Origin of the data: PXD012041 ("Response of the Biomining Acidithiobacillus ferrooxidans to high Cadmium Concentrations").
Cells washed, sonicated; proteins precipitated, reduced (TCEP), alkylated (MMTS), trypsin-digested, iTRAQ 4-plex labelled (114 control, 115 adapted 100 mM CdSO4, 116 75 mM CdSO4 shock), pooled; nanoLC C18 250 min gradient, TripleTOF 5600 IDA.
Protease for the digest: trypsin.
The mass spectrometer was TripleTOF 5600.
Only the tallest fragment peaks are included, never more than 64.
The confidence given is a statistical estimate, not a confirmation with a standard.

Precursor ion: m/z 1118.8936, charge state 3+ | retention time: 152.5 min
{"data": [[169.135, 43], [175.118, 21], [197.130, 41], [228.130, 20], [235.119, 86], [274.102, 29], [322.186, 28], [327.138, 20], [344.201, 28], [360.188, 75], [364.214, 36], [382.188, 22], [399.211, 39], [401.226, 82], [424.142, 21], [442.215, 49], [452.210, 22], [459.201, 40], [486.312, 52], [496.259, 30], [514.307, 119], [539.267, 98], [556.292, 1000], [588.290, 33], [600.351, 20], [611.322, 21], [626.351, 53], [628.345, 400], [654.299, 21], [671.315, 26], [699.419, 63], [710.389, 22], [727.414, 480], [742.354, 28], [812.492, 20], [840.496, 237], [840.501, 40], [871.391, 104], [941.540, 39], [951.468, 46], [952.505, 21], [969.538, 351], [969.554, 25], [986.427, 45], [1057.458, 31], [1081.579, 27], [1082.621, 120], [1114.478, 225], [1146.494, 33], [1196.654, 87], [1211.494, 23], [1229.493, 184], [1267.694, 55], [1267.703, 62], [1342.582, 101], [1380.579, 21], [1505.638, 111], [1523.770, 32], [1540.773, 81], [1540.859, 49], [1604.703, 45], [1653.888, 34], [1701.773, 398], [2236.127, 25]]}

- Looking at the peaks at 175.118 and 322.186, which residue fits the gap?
  The interval measures 147.068 and matches phenylalanine (F), residue mass 147.068.

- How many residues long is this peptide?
  Its length is 30 residues.

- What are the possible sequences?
  1. [iTRAQ4plex]-AQGLNVLELNATGDIPVYIDGADEADPHFR	almost certain

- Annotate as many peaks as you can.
    175.118 y(1)
  228.130 internal LN
  274.102 internal TGD
  322.186 y(2)
  344.201 b(2)
  360.188 internal PVY
  401.226 b(3)
  442.215 y(3)-NH3
  486.312 a(4)
  514.307 b(4)
  539.267 y(4)-NH3
  556.292 y(4)
  600.351 a(5)
  611.322 b(5)-NH3
  628.345 b(5)
  654.299 y(5)-NH3
  671.315 y(5)
  699.419 a(6)
  710.389 b(6)-NH3
  727.414 b(6)
  742.354 y(6)
  840.501 b(7)
  871.391 y(7)
  941.540 a(8)
  952.505 b(8)-NH3
  969.554 b(8)
  986.427 y(8)
  1057.458 y(9)
  1082.621 b(9)
  1114.478 y(10)
  1196.654 b(10)
  1211.494 y(11)-H2O
  1229.493 y(11)
  1267.703 b(11)
  1342.582 y(12)
  1505.638 y(13)
  1523.770 b(14)-NH3
  1540.773 b(14)
  1604.703 y(14)
  1653.888 b(15)
  1701.773 y(15)

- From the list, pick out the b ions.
  b2, b3, b4, b5, b6, b7, b8, b9, b10, b11, b14 and b15.

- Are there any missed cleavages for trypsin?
  No.

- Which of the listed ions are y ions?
  y1, y2, y4, y5, y6, y7, y8, y9, y10, y11, y12, y13, y14 and y15.